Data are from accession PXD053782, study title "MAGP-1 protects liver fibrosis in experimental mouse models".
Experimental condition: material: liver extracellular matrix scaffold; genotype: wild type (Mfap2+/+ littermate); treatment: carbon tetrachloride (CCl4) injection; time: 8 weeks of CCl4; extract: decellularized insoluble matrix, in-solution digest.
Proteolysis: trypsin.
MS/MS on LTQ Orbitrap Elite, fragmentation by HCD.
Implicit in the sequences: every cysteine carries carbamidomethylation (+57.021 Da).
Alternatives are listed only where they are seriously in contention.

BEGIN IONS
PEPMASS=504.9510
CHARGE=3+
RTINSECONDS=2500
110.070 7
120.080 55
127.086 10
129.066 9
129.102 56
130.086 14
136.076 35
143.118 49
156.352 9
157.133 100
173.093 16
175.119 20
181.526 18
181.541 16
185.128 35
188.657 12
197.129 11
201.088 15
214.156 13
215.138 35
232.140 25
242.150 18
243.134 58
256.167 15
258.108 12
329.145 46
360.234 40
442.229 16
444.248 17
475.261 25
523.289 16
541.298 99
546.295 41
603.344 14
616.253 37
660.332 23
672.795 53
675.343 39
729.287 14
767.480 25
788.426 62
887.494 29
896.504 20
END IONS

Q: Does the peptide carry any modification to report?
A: Yes. To report: deamidation on N11.

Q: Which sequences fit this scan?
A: ALAEQLVLEAN(deam)GRK
Assignment confidence: secure, 99%
Runners-up: none found

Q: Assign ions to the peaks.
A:
mz,ion
129.102,y1-H2O
130.086,y1-NH3
157.133,a2
185.128,b2
256.167,b3
329.145,int AEQ
360.234,y3
442.229,int LAEQ
444.248,y8(2+)
475.261,y4
546.295,y5
675.343,y6
788.426,y7
887.494,y8